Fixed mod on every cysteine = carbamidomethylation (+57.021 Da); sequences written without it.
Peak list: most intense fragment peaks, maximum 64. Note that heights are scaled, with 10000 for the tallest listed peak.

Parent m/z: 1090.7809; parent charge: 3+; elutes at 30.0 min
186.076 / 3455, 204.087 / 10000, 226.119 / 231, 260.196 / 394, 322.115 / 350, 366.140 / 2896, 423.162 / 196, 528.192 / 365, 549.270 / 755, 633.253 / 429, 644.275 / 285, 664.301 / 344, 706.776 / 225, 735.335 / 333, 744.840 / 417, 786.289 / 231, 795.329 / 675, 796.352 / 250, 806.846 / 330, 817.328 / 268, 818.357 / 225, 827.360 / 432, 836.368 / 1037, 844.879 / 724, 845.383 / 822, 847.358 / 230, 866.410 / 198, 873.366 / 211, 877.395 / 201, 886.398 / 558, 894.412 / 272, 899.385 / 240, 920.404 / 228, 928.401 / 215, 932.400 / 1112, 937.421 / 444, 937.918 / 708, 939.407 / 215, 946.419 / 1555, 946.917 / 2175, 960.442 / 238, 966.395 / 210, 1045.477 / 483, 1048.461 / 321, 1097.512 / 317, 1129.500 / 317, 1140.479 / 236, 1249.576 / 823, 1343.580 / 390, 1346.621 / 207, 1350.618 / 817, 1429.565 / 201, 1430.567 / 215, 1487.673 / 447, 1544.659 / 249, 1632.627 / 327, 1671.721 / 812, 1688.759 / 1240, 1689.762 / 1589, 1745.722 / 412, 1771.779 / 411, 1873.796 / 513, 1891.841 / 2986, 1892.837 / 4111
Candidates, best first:
  SN(HexNAc3Hex6)HTGFLHMDCEIK, strong, 90%
Modifications: an N-glycan of composition HexNAc3Hex6 on N2 | Calculated monoisotopic mass: 3269.2997 Da | Precursor error: +6.5 ppm | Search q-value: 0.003 | Neutral mass: 3269.321 Da | Order taken from the database: S1-N2, G5-F6, C11-E12, I13-K14
Marked peaks:
186.076 / 3455 [oxonium HexNAc-H2O], 204.087 / 10000 [oxonium HexNAc], 226.119 / 231 [unknown], 260.196 / 394 [y2], 322.115 / 350 [b3-17], 366.140 / 2896 [oxonium HexHexNAc], 423.162 / 196 [b4-17], 528.192 / 365 [oxonium Hex2HexNAc], 549.270 / 755 [y4], 633.253 / 429 [unknown], 644.275 / 285 [b6], 664.301 / 344 [y5], 706.776 / 225 [b12-17^2+], 735.335 / 333 [y12-18^2+], 744.840 / 417 [unknown], 786.289 / 231 [unknown], 795.329 / 675 [y6], 796.352 / 250 [unknown], 806.846 / 330 [unknown], 817.328 / 268 [unknown], 818.357 / 225 [unknown], 827.360 / 432 [unknown], 836.368 / 1037 [unknown], 844.879 / 724 [Y0^2+], 845.383 / 822 [Y0^2+ isotope], 847.358 / 230 [unknown], 866.410 / 198 [unknown], 873.366 / 211 [unknown], 877.395 / 201 [b8-17], 886.398 / 558 [unknown], 894.412 / 272 [b8], 899.385 / 240 [unknown], 920.404 / 228 [unknown], 928.401 / 215 [unknown], 932.400 / 1112 [y7], 937.421 / 444 [unknown], 937.918 / 708 [unknown], 939.407 / 215 [unknown], 946.419 / 1555 [Y1^2+], 946.917 / 2175 [Y1^2+ isotope], 960.442 / 238 [unknown], 966.395 / 210 [unknown], 1045.477 / 483 [y8], 1048.461 / 321 [unknown], 1097.512 / 317 [unknown], 1129.500 / 317 [unknown], 1140.479 / 236 [b10], 1249.576 / 823 [y10], 1343.580 / 390 [unknown], 1346.621 / 207 [unknown], 1350.618 / 817 [y11], 1429.565 / 201 [b12], 1430.567 / 215 [b12 isotope], 1487.673 / 447 [y12], 1544.659 / 249 [unknown], 1632.627 / 327 [unknown], 1671.721 / 812 [unknown], 1688.759 / 1240 [Y0], 1689.762 / 1589 [Y0 isotope], 1745.722 / 412 [unknown], 1771.779 / 411 [unknown], 1873.796 / 513 [unknown], 1891.841 / 2986 [Y1], 1892.837 / 4111 [Y1 isotope]

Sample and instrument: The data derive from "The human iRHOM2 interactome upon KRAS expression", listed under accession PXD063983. The sample was prepared from Homo sapiens. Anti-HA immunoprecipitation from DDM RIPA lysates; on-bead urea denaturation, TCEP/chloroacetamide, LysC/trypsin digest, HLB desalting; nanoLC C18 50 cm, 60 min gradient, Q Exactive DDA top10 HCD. Conditions of this sample: material: cells (anti-HA immunoprecipitate); genotype: HA-iRhom2 wild type; treatment: KRAS G12V expression; medium: DMEM high glucose with 10% FBS; extract: anti-HA pull-down, on-bead tryptic digest. The enzyme used for digestion was trypsin. How were the spectra acquired? On Q Exactive, using HCD.